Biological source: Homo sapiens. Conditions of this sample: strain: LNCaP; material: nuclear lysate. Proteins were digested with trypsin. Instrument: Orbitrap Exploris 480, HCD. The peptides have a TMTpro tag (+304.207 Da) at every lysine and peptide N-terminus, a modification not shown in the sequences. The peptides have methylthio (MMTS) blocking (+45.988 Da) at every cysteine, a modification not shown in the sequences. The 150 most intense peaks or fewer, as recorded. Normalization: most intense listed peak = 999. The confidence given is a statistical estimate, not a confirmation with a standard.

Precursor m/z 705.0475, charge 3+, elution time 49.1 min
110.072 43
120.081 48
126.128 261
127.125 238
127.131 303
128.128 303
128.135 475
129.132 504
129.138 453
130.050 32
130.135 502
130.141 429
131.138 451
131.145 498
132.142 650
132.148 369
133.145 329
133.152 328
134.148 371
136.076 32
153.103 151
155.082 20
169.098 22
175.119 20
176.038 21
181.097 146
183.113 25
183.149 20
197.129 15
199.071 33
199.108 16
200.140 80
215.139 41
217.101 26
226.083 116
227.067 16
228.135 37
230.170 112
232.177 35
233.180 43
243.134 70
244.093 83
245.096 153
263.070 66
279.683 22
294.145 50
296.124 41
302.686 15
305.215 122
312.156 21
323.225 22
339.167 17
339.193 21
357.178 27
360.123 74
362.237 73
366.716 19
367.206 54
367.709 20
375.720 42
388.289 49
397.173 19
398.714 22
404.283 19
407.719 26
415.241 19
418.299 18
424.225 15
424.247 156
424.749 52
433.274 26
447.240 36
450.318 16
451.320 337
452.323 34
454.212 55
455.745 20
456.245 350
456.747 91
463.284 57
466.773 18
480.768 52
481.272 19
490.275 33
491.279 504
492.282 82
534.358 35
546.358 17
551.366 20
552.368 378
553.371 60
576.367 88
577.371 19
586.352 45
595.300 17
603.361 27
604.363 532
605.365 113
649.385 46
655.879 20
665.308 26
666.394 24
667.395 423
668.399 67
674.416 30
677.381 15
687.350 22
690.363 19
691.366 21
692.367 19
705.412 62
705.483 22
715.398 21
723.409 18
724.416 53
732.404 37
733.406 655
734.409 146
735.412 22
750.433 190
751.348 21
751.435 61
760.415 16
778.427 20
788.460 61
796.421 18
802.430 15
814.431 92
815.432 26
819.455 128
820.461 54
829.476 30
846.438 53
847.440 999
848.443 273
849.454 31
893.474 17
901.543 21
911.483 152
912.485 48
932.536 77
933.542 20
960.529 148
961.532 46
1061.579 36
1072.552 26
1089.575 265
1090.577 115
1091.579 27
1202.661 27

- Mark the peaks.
  451.320 -> y1 +K, 552.368 -> y2 +T, 667.395 -> y3 +D, 814.431 -> y4 +M(+15.99), 407.719 -> y4++, 911.483 -> y5 +P, 456.245 -> y5++, 362.237 -> b1 +G, 491.279 -> b2 +E, 604.363 -> b3 +I, 733.406 -> b4 +E, 960.529 -> b6 +NI, 1089.575 -> b7 +E, 1202.661 -> b8 +L, 534.358 -> y2-H2O, 649.385 -> y3-H2O, 750.433 -> y4-CH4SO, 796.421 -> y4-H2O, 375.720 -> y4-CH4SO++, 398.714 -> y4-H2O++, 893.474 -> y5-H2O, 424.247 -> y5-CH4SO++, 447.240 -> y5-H2O++, 586.352 -> b3-H2O, 715.398 -> b4-H2O, 1072.552 -> b7-NH3, 463.284 -> a2, 576.367 -> a3, 705.412 -> a4, 932.536 -> a6, 1061.579 -> a7, 200.140 -> NI-CO internal, 215.139 -> EI-CO internal, 217.101 -> PM(+15.99)-CO internal, 226.083 -> EN-H2O internal, 228.135 -> NI internal, 243.134 -> EI internal, 244.093 -> EN internal, 245.096 -> PM(+15.99) internal, 263.070 -> M(+15.99)D internal, 339.167 -> IEN-H2O internal, 357.178 -> IEN internal, 360.123 -> PM(+15.99)D internal, 305.215 -> intact tag, 126.128 -> tag reporter, 127.125 -> tag reporter, 127.131 -> tag reporter, 128.128 -> tag reporter, 128.135 -> tag reporter, 129.132 -> tag reporter, 129.138 -> tag reporter, 130.135 -> tag reporter, 130.141 -> tag reporter, 131.138 -> tag reporter, 131.145 -> tag reporter, 132.142 -> tag reporter, 132.148 -> tag reporter, 133.145 -> tag reporter, 133.152 -> tag reporter, 134.148 -> tag reporter, 424.749 -> y5-CH4SO++ iso1, 452.323 -> y1 iso1, 456.747 -> y5++ iso1, 492.282 -> b2 iso1, 553.371 -> y2 iso1, 577.371 -> a3 iso1, 605.365 -> b3 iso1, 668.399 -> y3 iso1, 734.409 -> b4 iso1, 735.412 -> b4 iso2, 751.435 -> y4-CH4SO iso1, 815.432 -> y4 iso1, 912.485 -> y5 iso1, 933.542 -> a6 iso1, 961.532 -> b6 iso1, 1090.577 -> b7 iso1, 1091.579 -> b7 iso2

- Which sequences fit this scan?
  GEIENIELPM(+15.99)DTK
ID confidence: confident
Runners-up: none

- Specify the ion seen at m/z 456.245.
  Ion y5++ is the peak at m/z 456.245: the last 5 residues (PMDTK), charge 2+.

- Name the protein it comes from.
  Heterogeneous nuclear ribonucleoprotein D-like (HNRNPDL, O14979), residues 257 to 269.

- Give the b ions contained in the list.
  b1, b2, b3, b4, b6, b7 and b8.